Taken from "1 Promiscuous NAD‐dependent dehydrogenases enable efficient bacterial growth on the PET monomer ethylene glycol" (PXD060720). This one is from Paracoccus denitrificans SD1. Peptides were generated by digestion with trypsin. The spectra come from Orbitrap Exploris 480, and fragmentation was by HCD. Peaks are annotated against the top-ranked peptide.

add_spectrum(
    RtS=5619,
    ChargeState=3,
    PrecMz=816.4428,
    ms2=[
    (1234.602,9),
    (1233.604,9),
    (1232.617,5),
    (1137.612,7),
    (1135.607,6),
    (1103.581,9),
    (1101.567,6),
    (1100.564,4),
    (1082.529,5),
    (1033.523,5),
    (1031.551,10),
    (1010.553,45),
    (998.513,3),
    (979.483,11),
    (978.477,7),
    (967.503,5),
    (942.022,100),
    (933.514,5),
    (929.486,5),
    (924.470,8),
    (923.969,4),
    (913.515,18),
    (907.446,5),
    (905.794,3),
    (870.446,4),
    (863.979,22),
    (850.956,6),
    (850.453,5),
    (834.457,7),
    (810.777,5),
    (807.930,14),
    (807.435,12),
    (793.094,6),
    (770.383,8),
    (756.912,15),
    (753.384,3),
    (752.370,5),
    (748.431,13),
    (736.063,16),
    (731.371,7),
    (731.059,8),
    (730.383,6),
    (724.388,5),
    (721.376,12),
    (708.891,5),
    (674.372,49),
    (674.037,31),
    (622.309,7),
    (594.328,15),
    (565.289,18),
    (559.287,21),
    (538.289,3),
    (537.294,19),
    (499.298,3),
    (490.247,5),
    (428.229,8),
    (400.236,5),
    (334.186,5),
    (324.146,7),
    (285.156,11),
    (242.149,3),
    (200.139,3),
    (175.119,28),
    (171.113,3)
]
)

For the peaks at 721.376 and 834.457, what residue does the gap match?
Gap of 113.081 observed, consistent with residue mass 113.084 for leucine or isoleucine (L/I).

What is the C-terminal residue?
Arginine, written R.

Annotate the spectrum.
* 942.02 = y17 2+
* 1010.55 = y18 2+
* 175.12 = y1
* 863.98 = y15 2+
* 537.29 = a5
* 565.29 = b5
* 913.52 = y16 2+
* 736.06 = y19 3+
* 756.91 = y13 2+
* 594.33 = y10 2+
* 807.93 = y14 2+ M+1
* 748.43 = y6
* 721.38 = b7
* 807.44 = y14 2+
* 1031.55 = y9
* 1103.58 = y19 2+
* 428.23 = b4
* 924.47 = b17 2+ M+1
* 622.31 = b6
* 324.15 = internal WH
* 834.46 = b8
* 850.96 = b16 2+ M+1
* 933.51 = y17-NH3 2+
* 850.45 = b16 2+
* 810.78 = parent-NH3 3+
* 708.89 = b13 2+
* 400.24 = a4
* 923.97 = b17 2+
* 242.15 = b3
* 171.11 = internal GI

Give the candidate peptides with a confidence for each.
1) AGIWHGVLTPLDRPADFLVVDR (99%)